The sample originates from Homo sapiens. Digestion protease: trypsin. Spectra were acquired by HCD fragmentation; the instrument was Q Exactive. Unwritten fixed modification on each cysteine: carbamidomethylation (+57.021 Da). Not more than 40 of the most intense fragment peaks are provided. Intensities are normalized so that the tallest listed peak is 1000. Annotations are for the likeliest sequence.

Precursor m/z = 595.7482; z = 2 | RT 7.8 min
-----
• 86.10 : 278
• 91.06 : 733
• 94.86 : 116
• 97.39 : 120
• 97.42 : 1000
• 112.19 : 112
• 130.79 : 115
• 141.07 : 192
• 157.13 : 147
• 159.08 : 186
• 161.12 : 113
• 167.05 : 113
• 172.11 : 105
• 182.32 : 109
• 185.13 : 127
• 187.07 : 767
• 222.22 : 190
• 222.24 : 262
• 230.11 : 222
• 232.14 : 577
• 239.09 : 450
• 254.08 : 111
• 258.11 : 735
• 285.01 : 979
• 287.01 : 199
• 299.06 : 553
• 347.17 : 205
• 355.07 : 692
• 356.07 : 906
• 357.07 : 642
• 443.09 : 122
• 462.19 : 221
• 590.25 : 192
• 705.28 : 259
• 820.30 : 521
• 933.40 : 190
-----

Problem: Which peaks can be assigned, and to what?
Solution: 232.14 [y2], 347.17 [y3], 462.19 [y4], 590.25 [y5], 705.28 [y6], 820.30 [y7], 933.40 [y8], 187.07 [b2], 258.11 [b3], 159.08 [a2], 230.11 [a3], 86.10 [immonium L/I]

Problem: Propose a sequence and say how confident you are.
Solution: ADALDDQDDGR
Probability: 0.99
Next best: nothing close

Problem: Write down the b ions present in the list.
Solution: b2 and b3.

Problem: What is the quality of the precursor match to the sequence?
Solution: Calc. m/z 595.7496, error -2.4 ppm.